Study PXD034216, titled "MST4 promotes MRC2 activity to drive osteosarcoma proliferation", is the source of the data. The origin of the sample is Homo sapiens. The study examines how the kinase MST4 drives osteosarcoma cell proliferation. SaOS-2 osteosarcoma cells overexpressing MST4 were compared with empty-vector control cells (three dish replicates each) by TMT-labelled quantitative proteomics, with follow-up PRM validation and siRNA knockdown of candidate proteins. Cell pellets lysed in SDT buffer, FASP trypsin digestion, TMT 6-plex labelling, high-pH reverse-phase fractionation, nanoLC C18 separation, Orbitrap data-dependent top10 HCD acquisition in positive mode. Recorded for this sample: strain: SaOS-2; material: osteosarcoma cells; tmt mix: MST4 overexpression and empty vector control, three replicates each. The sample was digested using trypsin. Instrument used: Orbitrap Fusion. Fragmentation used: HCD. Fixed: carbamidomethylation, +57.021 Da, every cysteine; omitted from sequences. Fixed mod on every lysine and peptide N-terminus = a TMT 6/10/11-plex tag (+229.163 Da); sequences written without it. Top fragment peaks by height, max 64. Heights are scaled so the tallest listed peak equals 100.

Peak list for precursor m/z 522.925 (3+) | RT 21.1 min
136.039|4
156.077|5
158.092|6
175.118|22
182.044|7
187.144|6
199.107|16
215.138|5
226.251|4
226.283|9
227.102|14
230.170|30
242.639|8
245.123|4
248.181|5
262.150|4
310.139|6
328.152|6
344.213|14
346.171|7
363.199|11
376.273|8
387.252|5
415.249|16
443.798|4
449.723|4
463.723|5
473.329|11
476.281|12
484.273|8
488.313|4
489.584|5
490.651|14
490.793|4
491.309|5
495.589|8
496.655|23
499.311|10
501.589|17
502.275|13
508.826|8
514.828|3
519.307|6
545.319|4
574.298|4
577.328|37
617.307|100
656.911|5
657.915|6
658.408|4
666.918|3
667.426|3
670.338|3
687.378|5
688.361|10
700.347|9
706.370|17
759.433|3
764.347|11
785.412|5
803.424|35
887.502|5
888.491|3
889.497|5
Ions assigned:
y1	175.118
y2	262.150
y3	363.199
y4	476.281
y5	577.328
y6	706.370
y7	803.424
b1	344.213
b2	415.249
b3	502.275
b4	617.307
b5	764.347
y1-NH3	158.092
y2-NH3	245.123
y3-NH3	346.171
y6-H2O	688.361
y7-H2O	785.412
b3-H2O	484.273
b5-CH4SO	700.347
a2	387.252
p-CH4SO³⁺	501.589
int. TI-CO	187.144
int. PE-CO	199.107
int. TI	215.138
int. PE	227.102
int. PET-H2O	310.139
int. PET	328.152
intact tag	230.170
Proposed peptide: NASDM(ox)PETITSR (99%)
Elemental formula: C60[13C]4H108N17[15N]O25S
Explained intensity: 68%
Bond coverage: 11 of 11
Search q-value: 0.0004
Taxon: Homo sapiens
Precursor neutral mass: 1565.753 Da
Residues the ladder does not order: none